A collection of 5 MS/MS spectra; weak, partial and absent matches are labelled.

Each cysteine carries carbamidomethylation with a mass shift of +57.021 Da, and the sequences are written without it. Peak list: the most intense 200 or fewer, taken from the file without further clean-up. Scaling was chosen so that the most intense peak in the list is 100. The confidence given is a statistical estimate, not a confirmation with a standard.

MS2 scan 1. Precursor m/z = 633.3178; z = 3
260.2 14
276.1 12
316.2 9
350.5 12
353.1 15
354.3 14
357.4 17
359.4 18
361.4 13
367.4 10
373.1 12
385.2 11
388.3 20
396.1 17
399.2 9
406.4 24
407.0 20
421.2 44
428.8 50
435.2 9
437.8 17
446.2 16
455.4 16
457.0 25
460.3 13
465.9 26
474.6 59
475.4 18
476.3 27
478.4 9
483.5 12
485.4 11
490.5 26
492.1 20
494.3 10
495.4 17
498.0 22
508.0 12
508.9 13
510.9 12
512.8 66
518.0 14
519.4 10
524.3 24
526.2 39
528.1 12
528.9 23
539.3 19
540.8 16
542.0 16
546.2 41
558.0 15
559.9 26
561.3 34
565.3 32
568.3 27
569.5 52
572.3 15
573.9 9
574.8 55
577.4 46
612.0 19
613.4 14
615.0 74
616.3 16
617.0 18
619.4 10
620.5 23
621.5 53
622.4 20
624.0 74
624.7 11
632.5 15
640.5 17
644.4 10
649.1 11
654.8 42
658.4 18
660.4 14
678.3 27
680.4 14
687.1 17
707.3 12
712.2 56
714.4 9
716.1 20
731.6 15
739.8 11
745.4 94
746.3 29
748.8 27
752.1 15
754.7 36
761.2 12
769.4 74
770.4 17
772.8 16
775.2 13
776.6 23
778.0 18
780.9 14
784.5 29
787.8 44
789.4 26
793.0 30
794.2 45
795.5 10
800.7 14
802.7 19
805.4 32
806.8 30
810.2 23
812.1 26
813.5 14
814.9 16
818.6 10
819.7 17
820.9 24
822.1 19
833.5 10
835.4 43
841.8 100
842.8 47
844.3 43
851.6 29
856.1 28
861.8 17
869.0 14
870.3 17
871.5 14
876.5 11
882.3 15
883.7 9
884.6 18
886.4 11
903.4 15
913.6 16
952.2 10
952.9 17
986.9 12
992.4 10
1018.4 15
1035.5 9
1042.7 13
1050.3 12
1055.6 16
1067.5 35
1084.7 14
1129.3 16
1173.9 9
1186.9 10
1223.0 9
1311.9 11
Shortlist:
- LPPLPGGIPTVSGGES[Phospho]PSR | good, 95%
Mods: phosphorylation on S16; Formula: C80H133N22O29P; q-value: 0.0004; Measured neutral mass: 1896.932 Da; Order not fixed by the main ion series: L1-P2, P3-L4, P5-I8, P9-T10, G14-E15, S16-R19
Interpreted peaks:
| m/z | ion |
|---|---|
| 421.2 | b4 |
| 428.8 | y8 2+ |
| 478.4 | y9 2+ |
| 512.8 | b11-H2O 2+ |
| 526.2 | y4 |
| 565.3 | b12 2+ |
| 577.4 | y11 2+ |
| 687.1 | b15 2+ |
| 712.2 | y6 |
| 745.4 | b8 |
| 746.3 | b8 isotope |
| 769.4 | y7 |
| 844.3 | y17 2+ |
| 1042.7 | b11 |

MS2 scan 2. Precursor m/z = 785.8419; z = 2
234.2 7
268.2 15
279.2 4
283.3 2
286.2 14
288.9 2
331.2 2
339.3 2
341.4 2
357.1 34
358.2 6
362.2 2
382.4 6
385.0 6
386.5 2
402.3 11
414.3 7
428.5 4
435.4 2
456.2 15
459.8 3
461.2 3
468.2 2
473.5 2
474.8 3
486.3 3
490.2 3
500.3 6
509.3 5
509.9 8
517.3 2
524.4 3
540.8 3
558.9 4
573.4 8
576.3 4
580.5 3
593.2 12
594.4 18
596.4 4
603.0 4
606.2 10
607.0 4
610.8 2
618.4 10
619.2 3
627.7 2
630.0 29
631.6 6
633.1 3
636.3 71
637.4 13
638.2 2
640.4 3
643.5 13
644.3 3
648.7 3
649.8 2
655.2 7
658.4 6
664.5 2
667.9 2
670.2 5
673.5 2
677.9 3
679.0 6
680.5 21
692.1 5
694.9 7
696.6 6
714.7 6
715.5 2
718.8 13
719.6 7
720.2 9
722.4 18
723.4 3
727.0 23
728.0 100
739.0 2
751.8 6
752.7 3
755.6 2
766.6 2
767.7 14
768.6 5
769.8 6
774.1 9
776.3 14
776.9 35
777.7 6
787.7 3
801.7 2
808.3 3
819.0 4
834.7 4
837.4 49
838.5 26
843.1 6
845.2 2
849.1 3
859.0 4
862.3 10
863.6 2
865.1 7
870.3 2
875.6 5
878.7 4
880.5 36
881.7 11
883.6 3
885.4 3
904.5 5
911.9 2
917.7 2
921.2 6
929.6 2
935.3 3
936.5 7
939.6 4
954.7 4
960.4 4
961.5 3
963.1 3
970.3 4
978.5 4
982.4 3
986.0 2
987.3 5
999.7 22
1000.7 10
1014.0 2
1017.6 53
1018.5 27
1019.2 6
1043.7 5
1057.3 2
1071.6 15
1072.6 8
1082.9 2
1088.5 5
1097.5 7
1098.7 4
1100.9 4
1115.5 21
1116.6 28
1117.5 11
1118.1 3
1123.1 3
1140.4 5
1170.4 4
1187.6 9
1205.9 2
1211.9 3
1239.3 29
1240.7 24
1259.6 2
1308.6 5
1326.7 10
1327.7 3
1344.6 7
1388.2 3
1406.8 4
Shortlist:
- [Acetyl]-ATAAVHEDYAS[Phospho]VSK | good, 85%
- [Acetyl]-ATAAVHEDYASVS[Phospho]K | speculative, 15%
Too few site-determining ions to place the modification firmly.
Mods: acetylation on the N-terminus and phosphorylation on S11; Formula: C64H100N17O27P; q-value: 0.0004; Measured neutral mass: 1569.669 Da; Order not fixed by the main ion series: A1-A3, Y9-A10, S11-V12, S13-K14
Interpreted peaks (top candidate):
| m/z | ion |
|---|---|
| 234.2 | y2 |
| 268.2 | b3-H2O |
| 286.2 | b3 |
| 339.3 | b4-H2O |
| 357.1 | b4 |
| 358.2 | b4 isotope |
| 402.3 | y4-H3PO4 |
| 456.2 | b5 |
| 473.5 | y5-H3PO4 |
| 500.3 | y4 |
| 593.2 | b6 |
| 594.4 | y11-H3PO4 2+ |
| 630.0 | y12-H3PO4 2+ |
| 636.3 | y6-H3PO4 |
| 637.4 | y6-H3PO4 isotope |
| 643.5 | y11 2+ |
| 680.5 | y13-H3PO4 2+ |
| 722.4 | b7 |
| 723.4 | b7 isotope |
| 776.9 | precursor-H2O 2+ |
| 837.4 | b8 |
| 838.5 | b8 isotope |
| 880.5 | y8-H3PO4 |
| 881.7 | y8-H3PO4 isotope |
| 960.4 | y8-H2O |
| 978.5 | y8 |
| 982.4 | b9-H2O |
| 1017.6 | y9-H3PO4 |
| 1018.5 | y9-H3PO4 isotope |
| 1071.6 | b10 |
| 1072.6 | b10 isotope |
| 1097.5 | y9-H2O |
| 1098.7 | y9-H2O isotope |
| 1115.5 | y9 |
| 1116.6 | y10-H3PO4 |
| 1117.5 | y10-H3PO4 isotope |
| 1187.6 | y11-H3PO4 |
| 1326.7 | b13-H3PO4 |
| 1327.7 | b13-H3PO4 isotope |

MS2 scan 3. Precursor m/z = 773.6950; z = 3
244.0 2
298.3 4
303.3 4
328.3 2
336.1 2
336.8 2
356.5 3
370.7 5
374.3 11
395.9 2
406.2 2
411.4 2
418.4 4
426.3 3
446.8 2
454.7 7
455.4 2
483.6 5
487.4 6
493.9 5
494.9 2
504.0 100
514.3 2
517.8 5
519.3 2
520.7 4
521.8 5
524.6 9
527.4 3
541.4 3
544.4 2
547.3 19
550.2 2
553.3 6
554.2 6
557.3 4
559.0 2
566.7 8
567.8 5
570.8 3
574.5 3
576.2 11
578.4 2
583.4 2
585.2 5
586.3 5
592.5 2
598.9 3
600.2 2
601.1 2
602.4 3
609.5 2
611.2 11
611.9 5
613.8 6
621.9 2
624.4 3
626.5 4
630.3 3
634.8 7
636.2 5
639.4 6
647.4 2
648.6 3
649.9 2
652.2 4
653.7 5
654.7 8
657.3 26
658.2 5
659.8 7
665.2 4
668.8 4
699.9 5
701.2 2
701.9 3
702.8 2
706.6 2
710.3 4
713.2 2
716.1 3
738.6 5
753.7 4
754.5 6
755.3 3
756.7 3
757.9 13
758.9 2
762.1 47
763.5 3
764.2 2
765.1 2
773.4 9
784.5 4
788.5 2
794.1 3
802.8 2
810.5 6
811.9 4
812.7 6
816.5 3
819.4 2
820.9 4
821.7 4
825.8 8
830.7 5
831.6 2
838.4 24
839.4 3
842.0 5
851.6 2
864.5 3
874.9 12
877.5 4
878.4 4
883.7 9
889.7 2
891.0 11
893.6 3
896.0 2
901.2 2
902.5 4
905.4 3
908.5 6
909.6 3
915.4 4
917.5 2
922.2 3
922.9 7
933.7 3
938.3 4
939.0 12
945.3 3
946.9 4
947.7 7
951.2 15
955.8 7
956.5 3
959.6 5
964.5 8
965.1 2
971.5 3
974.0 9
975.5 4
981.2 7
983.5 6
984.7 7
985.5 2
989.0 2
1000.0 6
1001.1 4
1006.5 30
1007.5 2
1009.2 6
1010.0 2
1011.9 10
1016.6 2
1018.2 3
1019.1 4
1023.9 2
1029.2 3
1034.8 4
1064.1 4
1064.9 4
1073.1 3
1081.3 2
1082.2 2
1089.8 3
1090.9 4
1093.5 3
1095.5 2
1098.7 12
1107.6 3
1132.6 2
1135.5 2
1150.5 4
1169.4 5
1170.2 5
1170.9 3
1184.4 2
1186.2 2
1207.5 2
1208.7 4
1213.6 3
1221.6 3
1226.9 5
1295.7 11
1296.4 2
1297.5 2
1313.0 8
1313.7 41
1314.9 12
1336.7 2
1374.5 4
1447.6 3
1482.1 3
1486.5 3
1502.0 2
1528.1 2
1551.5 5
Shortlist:
- LLAQQSGGGGNDAGSPAS[Phospho]PSLAQR | fair, 75%
- LLAQQSGGGGNDAGSPASPS[Phospho]LAQR | speculative, 25%
Too few site-determining ions to place the modification firmly.
Measured neutral mass: 2318.063 Da
Interpreted peaks (top candidate):
| m/z | ion |
|---|---|
| 298.3 | b3 |
| 303.3 | y2 |
| 374.3 | y3 |
| 487.4 | y4 |
| 504.0 | y9 2+ |
| 547.3 | y10 2+ |
| 574.5 | y5 |
| 576.2 | y11 2+ or b13-H2O 2+ |
| 611.2 | y12 2+ |
| 657.3 | b15 2+ |
| 838.4 | y7 |
| 839.4 | y7 isotope |
| 874.9 | y19-NH3 2+ or y19-H2O 2+ |
| 883.7 | y19 2+ |
| 908.5 | y9-H3PO4 |
| 983.5 | b11 |
| 1006.5 | y9 |
| 1007.5 | y9 isotope |
| 1011.9 | y21 2+ |
| 1093.5 | y10 |
| 1098.7 | b12 |
| 1221.6 | y12 |
| 1295.7 | b15-H2O |
| 1313.7 | b15 |
| 1314.9 | b15 isotope |
| 1336.7 | y13 |

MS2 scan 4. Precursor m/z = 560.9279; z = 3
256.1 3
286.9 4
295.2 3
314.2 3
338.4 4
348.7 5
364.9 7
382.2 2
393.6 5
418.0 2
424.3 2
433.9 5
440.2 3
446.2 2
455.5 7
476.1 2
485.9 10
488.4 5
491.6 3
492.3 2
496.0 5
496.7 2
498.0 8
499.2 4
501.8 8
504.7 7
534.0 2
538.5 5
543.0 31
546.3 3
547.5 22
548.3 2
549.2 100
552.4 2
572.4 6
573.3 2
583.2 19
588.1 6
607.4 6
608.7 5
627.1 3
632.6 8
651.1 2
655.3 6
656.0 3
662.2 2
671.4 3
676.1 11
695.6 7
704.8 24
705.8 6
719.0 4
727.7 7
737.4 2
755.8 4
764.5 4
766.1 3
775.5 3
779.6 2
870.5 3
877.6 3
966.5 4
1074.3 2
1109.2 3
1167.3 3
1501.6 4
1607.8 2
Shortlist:
- DGTGSVAS[Phospho]PTRPTAAGR | good, 95%
Mods: phosphorylation on S8; Formula: C64H110N23O28P; Measured neutral mass: 1679.762 Da; Order not fixed by the main ion series: D1-G4, V6-A7, S8-R11, P12-R17
Interpreted peaks:
| m/z | ion |
|---|---|
| 256.1 | b3-H2O |
| 534.0 | y11-H3PO4 2+ |
| 547.5 | y10 2+ |
| 572.4 | y6 |
| 573.3 | y6 isotope |
| 583.2 | y11 2+ or y12-H3PO4 2+ |
| 588.1 | b7 |
| 627.1 | y13-H3PO4 2+ |
| 632.6 | y12 2+ |
| 655.3 | y14-H3PO4 2+ |
| 676.1 | y13 2+ |
| 704.8 | b16-H3PO4 2+ or y14 2+ |

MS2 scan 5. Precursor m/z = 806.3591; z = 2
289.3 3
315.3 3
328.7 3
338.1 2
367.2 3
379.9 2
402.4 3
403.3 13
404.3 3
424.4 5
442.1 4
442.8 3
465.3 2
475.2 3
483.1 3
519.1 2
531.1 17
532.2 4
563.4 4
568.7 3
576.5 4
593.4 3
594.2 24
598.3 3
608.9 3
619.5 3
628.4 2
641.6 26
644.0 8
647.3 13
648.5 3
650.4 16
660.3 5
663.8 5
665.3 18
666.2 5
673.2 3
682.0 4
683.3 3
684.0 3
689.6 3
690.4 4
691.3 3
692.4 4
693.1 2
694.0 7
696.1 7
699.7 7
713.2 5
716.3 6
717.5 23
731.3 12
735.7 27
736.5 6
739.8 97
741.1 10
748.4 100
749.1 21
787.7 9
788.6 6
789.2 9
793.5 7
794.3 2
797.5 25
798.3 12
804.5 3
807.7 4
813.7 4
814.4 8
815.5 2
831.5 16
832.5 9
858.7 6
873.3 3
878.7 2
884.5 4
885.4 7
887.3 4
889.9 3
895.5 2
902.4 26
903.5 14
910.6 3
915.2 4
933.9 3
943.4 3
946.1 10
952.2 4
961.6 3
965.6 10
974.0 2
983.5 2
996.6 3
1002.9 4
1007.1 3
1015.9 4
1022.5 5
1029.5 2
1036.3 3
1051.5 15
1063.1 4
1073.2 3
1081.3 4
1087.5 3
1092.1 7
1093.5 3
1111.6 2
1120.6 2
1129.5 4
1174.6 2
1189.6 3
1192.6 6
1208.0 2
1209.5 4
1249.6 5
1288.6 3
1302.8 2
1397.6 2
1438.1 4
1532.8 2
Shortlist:
- TLTS[Phospho]GGLANGEGAGGGGR | tentative, 55%
- TLT[Phospho]SGGLANGEGAGGGGR | speculative, 30%
- T[Phospho]LTSGGLANGEGAGGGGR | speculative, 10%
Too few site-determining ions to place the modification firmly.
Measured neutral mass: 1610.704 Da
Interpreted peaks (top candidate):
| m/z | ion |
|---|---|
| 289.3 | y3 |
| 403.3 | y5 |
| 404.3 | y5 isotope |
| 465.3 | b4-H2O |
| 650.4 | y16-H3PO4 2+ |
| 660.3 | y8 |
| 683.3 | b8-H3PO4 |
| 692.4 | b7-H2O |
| 717.5 | y9 |
| 814.4 | y10-NH3 |
| 815.5 | y10-NH3 isotope |
| 831.5 | y10 |
| 832.5 | y10 isotope |
| 884.5 | y11-H2O |
| 895.5 | b9 |
| 902.4 | y11 |
| 903.5 | y11 isotope |
| 983.5 | b11-H3PO4 |
| 1120.6 | b12-H2O |
| 1192.6 | b13-NH3 |
| 1209.5 | b13 |
| 1249.6 | b14-NH3 |
| 1397.6 | y16 |

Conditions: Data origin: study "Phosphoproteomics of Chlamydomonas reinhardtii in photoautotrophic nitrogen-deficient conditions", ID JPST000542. The study asks which phosphorylation events depend on the kinase TAR1 in Chlamydomonas reinhardtii under photoautotrophic nitrogen-deficient conditions with air containing 5% CO2. Wild type, the tar1-1 mutant and a third line (C1, probably a complemented line) were sampled at 0, 0.5 and 6 h, with four replicates each, for phosphoproteomics. Enzyme: trypsin. Measured on LTQ Orbitrap. MS2 resolution: low (0.5 m/z tolerance).